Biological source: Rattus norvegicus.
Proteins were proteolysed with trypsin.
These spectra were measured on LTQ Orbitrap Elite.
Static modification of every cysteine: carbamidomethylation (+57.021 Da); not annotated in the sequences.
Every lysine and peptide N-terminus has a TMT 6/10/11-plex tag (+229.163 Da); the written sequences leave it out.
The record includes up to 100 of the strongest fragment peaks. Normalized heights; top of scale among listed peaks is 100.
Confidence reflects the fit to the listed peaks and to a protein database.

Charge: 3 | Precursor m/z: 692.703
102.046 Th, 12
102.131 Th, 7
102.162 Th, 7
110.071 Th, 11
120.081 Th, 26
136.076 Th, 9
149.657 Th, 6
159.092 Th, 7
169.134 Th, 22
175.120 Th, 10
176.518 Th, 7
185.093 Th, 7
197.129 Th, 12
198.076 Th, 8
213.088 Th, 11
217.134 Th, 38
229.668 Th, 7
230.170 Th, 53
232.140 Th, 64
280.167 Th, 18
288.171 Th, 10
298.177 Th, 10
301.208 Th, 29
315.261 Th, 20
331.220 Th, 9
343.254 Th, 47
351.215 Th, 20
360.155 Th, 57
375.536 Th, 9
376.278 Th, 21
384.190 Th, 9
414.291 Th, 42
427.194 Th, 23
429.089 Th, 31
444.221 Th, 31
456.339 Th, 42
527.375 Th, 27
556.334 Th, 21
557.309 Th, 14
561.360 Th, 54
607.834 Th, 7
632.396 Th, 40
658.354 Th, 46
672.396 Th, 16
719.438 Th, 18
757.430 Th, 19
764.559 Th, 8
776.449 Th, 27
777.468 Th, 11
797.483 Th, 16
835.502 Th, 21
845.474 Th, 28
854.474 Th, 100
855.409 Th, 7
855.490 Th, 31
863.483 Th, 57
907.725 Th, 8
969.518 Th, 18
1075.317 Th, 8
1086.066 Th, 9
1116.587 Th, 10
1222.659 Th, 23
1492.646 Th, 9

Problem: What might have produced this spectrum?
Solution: AIFASGSPFDPVTLPDGR, firm

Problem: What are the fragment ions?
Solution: imm(F) at 120.08, int. PV-CO at 169.13, y(1) at 175.12, int. SP at 185.09, int. PV at 197.13, int. DP at 213.09, intact tag at 230.17, y(2) at 232.14, int. PVT-H2O at 280.17, int. PVT at 298.18, b(1) at 301.21, int. PFD at 360.16, b(2) at 414.29, y(4)-NH3 at 427.19, y(4) at 444.22, y(5) at 557.31, b(3) at 561.36, b(4) at 632.40, y(6) at 658.35, b(5) at 719.44, y(7) at 757.43, b(6) at 776.45, b(7)-H2O at 845.47, y(8) at 854.47, b(7) at 863.48